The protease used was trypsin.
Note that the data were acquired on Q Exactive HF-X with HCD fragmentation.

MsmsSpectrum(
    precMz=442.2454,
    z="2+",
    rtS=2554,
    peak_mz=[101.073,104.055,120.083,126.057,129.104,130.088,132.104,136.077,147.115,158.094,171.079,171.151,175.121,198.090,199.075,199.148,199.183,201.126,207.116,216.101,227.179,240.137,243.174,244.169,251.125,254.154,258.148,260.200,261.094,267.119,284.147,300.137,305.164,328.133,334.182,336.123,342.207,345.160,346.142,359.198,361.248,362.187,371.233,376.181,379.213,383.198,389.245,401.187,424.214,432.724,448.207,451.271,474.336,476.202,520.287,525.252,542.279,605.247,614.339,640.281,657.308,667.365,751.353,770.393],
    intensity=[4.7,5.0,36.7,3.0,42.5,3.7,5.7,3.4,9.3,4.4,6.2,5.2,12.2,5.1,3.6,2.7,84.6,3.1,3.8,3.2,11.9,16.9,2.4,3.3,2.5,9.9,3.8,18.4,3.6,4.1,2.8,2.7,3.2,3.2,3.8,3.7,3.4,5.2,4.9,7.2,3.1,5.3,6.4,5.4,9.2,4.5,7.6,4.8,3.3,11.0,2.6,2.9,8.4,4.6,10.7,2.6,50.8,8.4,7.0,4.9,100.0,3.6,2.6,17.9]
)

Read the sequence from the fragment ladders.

The precursor m/z of 442.2454 at charge 2+ translates to a neutral mass of 882.476 Da.

y series from the C-terminal end, starting value H2O + H+ (19.018):
y1 175.121: +156.103 = R
y3 379.213: +204.092 = a gap, perhaps F + G
y4 542.279: +163.066 = Y
y5 657.308: +115.029 = D
y6 770.393: +113.085 = L/I
From the final y ion to the full peptide (MH+): 113.09 = L/I

b-ion ladder, read starting at the N-terminus, from a single proton (1.007):
b2 227.179: +226.172 = maybe L/I + L/I
b3 342.207: +115.028 = D

Partial sequence: LLDY{204.092}R. I and L are not distinguished.

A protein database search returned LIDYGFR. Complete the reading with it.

The gap of 204.092 is GF, calculated 204.090.
The whole peptide comes to 882.460 Da, against 882.476 measured.

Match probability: 99%
Identified fragments:
175.121  y1
379.213  y3
542.279  y4
657.308  y5
770.393  y6
227.179  b2
342.207  b3
158.094  y1-NH3
305.164  y2-NH3
362.187  y3-NH3
525.252  y4-NH3
640.281  y5-NH3
199.183  a2
336.123  int. DYG
120.083  Imm-F
136.077  Imm-Y